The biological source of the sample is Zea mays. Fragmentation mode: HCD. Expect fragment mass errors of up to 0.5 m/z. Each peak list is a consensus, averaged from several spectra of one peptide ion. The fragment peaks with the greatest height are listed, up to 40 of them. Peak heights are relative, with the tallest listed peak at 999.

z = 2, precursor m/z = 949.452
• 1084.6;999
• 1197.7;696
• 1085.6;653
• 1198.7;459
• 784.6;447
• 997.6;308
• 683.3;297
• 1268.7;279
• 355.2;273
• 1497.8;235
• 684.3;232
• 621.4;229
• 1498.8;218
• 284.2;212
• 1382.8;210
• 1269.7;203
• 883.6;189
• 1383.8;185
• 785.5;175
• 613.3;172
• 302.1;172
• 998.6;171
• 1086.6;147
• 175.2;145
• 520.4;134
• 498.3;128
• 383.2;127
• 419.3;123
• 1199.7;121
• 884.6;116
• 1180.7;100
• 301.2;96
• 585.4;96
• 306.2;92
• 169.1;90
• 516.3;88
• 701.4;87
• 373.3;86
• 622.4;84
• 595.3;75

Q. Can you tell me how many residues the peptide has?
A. The peptide is 17 residues long.

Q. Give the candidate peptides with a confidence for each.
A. EGDVDNALSNVYTTLMR (secure, 99%)

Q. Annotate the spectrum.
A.
mz,ion
1084.6,y9
1197.7,y10
1085.6,y9 isotope
1198.7,y10 isotope
784.6,y6
997.6,y8
683.3,b7-18
1268.7,y11
1497.8,y13
621.4,y5
1498.8,y13 isotope
284.2,b3-18
1382.8,y12
1269.7,y11 isotope
883.6,y7
1383.8,y12 isotope
785.5,y6 isotope
613.3,b6-17
302.1,b3
998.6,y8 isotope
175.2,y1
520.4,y4
498.3,b5-18
383.2,b4-18
419.3,y3
884.6,y7 isotope
1180.7,y10-17
306.2,y2
169.1,b2-18
516.3,b5
701.4,b7
373.3,a4
622.4,y5 isotope